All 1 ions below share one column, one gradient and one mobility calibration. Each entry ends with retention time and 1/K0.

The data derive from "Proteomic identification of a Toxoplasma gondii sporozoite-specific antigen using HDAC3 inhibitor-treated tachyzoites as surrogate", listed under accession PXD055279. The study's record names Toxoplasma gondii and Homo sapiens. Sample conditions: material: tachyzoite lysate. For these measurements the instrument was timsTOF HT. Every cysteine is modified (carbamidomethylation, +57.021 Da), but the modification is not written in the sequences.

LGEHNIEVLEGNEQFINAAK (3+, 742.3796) RT 12.1 min; 1/K0 = 0.913